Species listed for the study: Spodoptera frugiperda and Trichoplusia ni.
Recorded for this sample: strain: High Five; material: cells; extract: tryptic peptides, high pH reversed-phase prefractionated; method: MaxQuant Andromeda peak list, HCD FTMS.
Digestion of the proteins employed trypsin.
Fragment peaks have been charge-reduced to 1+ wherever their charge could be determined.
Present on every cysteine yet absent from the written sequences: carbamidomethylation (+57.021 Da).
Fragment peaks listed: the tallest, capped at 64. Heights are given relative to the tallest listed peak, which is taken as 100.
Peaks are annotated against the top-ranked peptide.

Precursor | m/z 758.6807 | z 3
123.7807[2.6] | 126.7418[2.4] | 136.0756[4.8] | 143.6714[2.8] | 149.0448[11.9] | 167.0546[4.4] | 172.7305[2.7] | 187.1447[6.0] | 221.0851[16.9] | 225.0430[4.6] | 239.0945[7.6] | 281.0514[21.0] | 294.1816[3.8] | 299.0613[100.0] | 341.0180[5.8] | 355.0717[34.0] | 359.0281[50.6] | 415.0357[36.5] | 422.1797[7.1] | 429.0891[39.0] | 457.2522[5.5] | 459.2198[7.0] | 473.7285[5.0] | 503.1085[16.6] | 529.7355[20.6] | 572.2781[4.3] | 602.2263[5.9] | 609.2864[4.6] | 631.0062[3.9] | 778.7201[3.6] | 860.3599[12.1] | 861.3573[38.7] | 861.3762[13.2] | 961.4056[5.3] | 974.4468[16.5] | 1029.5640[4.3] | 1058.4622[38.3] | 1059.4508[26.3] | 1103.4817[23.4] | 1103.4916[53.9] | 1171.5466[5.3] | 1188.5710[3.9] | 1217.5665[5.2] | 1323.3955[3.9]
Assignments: 136.0756 [immonium Y], 294.1816 [y(2)], 422.1797 [b(7)-H2O++], 457.2522 [y(3)], 529.7355 [y(8)++], 572.2781 [y(4)], 602.2263 [internal PTCQD], 860.3599 [y(6)], 861.3573 [b(7)], 961.4056 [y(7)], 974.4468 [b(8)], 1058.4622 [y(8)], 1103.4817 [b(9)], 1171.5466 [y(9)]
Top hit: ADHRHEDLELPTCQDYFK [0.99]
Modifications: only the fixed ones
Theoretical neutral mass: 2273.0171 Da
Precursor mass error: +1.4 ppm
Share of listed intensity explained: 28%
Bond coverage: 9 of 17
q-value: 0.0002
Precursor neutral mass: 2273.020 Da